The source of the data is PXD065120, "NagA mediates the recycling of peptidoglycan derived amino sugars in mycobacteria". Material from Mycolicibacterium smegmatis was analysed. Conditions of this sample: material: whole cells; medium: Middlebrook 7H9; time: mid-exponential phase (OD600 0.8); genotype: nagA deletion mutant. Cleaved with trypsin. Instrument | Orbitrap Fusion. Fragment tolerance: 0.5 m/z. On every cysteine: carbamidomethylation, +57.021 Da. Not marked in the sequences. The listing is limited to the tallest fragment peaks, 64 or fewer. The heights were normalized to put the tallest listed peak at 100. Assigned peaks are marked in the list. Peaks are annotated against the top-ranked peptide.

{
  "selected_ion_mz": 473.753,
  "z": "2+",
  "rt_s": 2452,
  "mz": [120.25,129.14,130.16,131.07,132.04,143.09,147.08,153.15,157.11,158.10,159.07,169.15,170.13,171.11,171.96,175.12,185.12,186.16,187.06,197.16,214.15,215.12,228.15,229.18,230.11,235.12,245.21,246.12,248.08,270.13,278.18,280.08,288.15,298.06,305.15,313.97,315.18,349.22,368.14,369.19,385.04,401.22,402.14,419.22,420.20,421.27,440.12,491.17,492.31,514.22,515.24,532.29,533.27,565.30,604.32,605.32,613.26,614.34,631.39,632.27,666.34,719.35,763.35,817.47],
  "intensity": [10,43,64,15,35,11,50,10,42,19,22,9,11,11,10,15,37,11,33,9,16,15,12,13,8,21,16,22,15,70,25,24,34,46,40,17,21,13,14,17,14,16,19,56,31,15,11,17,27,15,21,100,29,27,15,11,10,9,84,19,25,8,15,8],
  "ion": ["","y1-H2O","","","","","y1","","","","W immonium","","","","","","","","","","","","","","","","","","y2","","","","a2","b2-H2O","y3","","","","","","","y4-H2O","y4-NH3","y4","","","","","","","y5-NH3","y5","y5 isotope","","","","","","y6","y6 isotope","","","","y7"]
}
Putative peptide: EWVLNGTK
Match probability: 99%
Other possibilities: none found
Mods: none
Formula: C43H67N11O13
Matched intensity: 39%
Backbone bonds with an ion: 7 of 7
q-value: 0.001
Source protein: Acyl-CoA dehydrogenase (MSMEG_0531, A0QPV4)
Residues: 152-159
Species: Mycolicibacterium smegmatis
Measured neutral mass: 945.491 Da